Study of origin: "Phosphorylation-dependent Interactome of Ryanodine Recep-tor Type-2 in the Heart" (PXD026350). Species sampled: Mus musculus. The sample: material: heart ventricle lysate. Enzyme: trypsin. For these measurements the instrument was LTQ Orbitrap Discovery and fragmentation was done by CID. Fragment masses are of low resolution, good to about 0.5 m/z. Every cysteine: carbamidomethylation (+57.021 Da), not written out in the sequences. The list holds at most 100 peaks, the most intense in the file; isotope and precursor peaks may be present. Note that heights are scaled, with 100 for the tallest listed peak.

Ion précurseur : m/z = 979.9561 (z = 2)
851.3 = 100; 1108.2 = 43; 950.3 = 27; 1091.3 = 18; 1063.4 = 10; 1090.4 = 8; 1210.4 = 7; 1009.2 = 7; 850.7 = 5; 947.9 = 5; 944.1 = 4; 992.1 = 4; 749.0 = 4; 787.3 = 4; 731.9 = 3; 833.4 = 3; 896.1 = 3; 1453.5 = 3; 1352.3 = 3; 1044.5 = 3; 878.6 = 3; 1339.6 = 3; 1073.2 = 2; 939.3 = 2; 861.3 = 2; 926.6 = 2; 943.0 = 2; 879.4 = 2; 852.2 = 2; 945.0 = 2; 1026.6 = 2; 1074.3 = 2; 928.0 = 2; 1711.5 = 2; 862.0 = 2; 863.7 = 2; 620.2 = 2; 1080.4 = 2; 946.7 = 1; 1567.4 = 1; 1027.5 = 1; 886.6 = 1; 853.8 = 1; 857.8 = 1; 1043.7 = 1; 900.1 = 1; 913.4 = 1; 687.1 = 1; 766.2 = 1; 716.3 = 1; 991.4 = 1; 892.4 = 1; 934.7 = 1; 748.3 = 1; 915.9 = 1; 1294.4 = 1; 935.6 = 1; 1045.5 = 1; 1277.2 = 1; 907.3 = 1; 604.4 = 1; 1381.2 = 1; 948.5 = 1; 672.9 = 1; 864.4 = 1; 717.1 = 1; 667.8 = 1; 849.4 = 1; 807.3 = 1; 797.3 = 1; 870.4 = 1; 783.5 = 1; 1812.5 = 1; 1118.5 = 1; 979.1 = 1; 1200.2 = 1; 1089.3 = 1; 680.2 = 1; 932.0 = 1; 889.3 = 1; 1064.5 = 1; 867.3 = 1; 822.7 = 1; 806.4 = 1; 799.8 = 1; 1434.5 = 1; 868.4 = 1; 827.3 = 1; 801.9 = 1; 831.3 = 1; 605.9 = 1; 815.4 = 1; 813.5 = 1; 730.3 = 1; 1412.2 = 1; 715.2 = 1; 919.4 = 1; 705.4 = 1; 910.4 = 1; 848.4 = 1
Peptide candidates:
1. LMM(ox)NNEFIVPM(ox)TEETK [85%]
2. LM(ox)MNNEFIVPM(ox)TEETK [15%]
These differ only in where the modification sits.
Mods: oxidation on M3 and oxidation on M11 | Chemical formula: C83H135N19O29S3 | Calculated monoisotopic mass: 1957.8835 Da | Mass error: +7.2 ppm | Species: Mus musculus | Order not shown by the fragments: L1-N5, P10-M11, T12-K16
Fragment ions under the best match:
851.3 y7
1108.2 b9
950.3 y8
1091.3 b9-NH3
1063.4 y9
1090.4 b9-H2O
1210.4 y10
1009.2 b8
992.1 b8-NH3
749.0 b6
833.4 y7-H2O
896.1 b7
1352.3 b11
1339.6 y11
852.2 y7 isotope
1064.5 y9 isotope